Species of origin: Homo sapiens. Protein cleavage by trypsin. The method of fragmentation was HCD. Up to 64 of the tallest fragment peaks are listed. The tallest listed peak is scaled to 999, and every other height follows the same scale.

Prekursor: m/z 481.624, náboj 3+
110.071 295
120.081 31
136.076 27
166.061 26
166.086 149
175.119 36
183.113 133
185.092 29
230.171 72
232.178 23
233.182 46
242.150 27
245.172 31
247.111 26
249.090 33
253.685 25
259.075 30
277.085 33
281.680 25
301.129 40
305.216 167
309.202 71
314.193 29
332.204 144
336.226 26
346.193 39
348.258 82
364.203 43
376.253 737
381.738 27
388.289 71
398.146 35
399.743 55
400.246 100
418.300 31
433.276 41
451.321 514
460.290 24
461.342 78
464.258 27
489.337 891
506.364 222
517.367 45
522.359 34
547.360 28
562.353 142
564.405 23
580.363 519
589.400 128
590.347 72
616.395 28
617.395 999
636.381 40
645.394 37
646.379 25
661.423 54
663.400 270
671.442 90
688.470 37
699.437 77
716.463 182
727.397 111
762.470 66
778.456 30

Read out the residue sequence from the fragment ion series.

The 3+ precursor at m/z 481.624 corresponds to a neutral mass of 1441.850 Da.

y ions: C-terminus first, starting mass water plus a proton (19.018):
y1 451.321: +432.303 = K(+304.21)
y2 580.363: +129.042 = E
y3 727.397: +147.034 = M(+15.99)
Step from the final y ion to the whole peptide (MH+): 715.46 = an open gap

The b series is read from the N-terminus and starts from a proton (1.007):
b1 376.253: +375.246 = A with the terminal +304.21
b2 489.337: +113.084 = L/I
b3 617.395: +128.058 = Q
b4 716.463: +99.068 = V
Difference between MH+ less water and the last b ion: 708.38 = an open gap

The peptide that matches is [TMTpro]-ALQVM[Oxidation]EK[TMTpro], with a calculated mass of 1441.846 Da. The steps do not tell L from I, so the letters chosen there are not shown by the ladders.

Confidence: 0.99
Ions assigned: 242.150: internal LQ | 247.111: internal VM[Oxidation] | 249.090: internal M[Oxidation]E-CO | 259.075: internal M[Oxidation]E-H2O | 277.085: internal M[Oxidation]E | 281.680: y2-H2O++ | 305.216: tag ion | 332.204: y3-CH4SO++ | 348.258: a1 | 364.203: y3++ | 376.253: b1 | 451.321: y1 | 460.290: p-CH4SO+++ | 461.342: a2 | 489.337: b2 | 562.353: y2-H2O | 580.363: y2 | 589.400: a3 | 617.395: b3 | 663.400: y3-CH4SO | 688.470: a4 | 699.437: b4-NH3 | 716.463: b4 | 727.397: y3 | 762.470: y4-CH4SO